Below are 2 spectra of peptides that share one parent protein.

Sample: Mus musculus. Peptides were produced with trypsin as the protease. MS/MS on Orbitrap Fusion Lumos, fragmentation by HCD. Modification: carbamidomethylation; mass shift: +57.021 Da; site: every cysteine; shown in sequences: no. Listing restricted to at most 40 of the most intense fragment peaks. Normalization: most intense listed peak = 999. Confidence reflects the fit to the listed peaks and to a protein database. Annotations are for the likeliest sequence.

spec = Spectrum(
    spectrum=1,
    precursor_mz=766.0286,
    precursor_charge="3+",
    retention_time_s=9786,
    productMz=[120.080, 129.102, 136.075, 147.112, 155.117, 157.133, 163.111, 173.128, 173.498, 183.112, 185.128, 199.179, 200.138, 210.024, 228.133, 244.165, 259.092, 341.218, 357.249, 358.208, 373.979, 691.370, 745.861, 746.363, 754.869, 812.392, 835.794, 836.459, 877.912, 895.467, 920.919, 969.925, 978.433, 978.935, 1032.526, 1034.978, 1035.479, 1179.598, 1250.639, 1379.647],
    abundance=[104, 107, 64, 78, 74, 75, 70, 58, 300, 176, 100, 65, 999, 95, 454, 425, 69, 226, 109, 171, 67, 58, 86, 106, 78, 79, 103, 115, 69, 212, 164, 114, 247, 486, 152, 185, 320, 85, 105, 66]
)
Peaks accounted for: 147.11 (y1 +K), 244.17 (y2 +P), 358.21 (y3 +N), 691.37 (y6 +SFV), 895.47 (y8 +GF), 1032.53 (y9 +H), 1179.60 (y10 +F), 1250.64 (y11 +A), 920.92 (y16^2), 978.43 (y17^2 +D), 1034.98 (y18^2 +I), 228.13 (b2 +NL), 341.22 (b3 +I), 969.93 (b17^2), 129.10 (y1-H2O), 745.86 (y13-NH3^2), 200.14 (a2), 120.08 (Imm-F), 746.36 (y13-NH3^2 isotope), 978.94 (y17^2 isotope), 1035.48 (y18^2 isotope)
Peptide: NLIDSMDQEAFHGFSFVNPK
Confidence: 99%
Close rivals: none

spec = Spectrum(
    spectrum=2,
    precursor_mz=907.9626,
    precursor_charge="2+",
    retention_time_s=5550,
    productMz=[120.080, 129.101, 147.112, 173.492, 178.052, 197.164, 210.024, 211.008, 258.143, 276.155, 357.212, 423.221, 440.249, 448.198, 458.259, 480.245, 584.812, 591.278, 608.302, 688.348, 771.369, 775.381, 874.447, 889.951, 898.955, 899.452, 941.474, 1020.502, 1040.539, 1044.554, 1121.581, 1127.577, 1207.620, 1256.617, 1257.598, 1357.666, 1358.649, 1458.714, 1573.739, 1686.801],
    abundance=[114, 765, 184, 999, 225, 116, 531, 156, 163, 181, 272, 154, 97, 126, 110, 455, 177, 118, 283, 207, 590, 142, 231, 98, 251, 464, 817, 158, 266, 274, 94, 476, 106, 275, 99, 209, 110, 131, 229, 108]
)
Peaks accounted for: 147.11 (y1 +K), 276.16 (y2 +E), 423.22 (y3 +F), 480.25 (y4 +G), 608.30 (y5 +Q), 771.37 (y6 +Y), 941.47 (y8 +GI), 1040.54 (y9 +V), 1127.58 (y10 +S), 1256.62 (y11 +E), 1357.67 (y12 +T), 1458.71 (y13 +T), 1573.74 (y14 +D), 1686.80 (y15 +L), 357.21 (b3 +KLD), 458.26 (b4 +T), 688.35 (b6 +TE), 775.38 (b7 +S), 874.45 (b8 +V), 1044.55 (b10 +GI), 1207.62 (b11 +Y), 129.10 (y1-H2O), 258.14 (y2-H2O), 591.28 (y5-NH3), 440.25 (b4-H2O), 898.96 (p-H2O^2), 899.45 (p-NH3^2), 120.08 (Imm-F)
Peptide: KLDTTESVGIYQGFEK
Confidence: 99%
Close rivals: none

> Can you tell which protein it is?
Protein kinase C delta type (Prkcd, P28867).

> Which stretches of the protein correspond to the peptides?
KLDTTESVGIYQGFEK (301-316), NLIDSMDQEAFHGFSFVNPK (648-667).

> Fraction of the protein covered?
The covered part amounts to 36 of 674 residues (5%).